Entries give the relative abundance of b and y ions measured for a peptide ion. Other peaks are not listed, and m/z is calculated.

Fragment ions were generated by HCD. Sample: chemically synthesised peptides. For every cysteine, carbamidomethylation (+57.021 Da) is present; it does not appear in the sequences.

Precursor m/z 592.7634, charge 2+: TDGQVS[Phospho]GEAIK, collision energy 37
147.113 : 83 y1
217.082 : 100 b2
260.197 : 31 y2
274.103 : 22 b3
331.234 : 33 y3
402.162 : 10 b4
517.298 : 24 y5
684.296 : 22 y6

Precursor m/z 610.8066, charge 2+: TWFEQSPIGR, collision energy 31
175.119 : 3 y1
232.140 : 6 y2
288.134 : 54 b2
435.203 : 5 b3
442.277 : 18 y4
529.309 : 22 y5
564.245 : 1 b4
657.368 : 23 y6
786.410 : 35 y7
933.479 : 100 y8

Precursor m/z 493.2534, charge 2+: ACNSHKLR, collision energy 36
175.119 : 70 y1
232.075 : 50 b2
277.182 : 7 y4^2
288.203 : 39 y2
320.698 : 5 y5^2
377.720 : 15 y6^2
416.298 : 45 y3
457.735 : 45 y7^2
553.357 : 46 y4
640.389 : 57 y5
698.304 : 6 b6
754.432 : 100 y6
914.463 : 5 y7

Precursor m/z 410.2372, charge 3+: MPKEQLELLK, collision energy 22
147.113 : 2 y1
373.281 : 2 y3
500.806 : 5 y8^2
502.324 : 2 y4
549.332 : 100 y9^2
872.509 : 3 y7

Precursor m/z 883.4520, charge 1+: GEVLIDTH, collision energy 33
156.077 : 61 y1
187.071 : 18 b2
257.124 : 67 y2
286.140 : 100 b3
372.151 : 59 y3
399.224 : 49 b4
485.235 : 30 y4
512.308 : 8 b5
598.320 : 20 y5
627.335 : 3 b6
697.388 : 8 y6
728.383 : 5 b7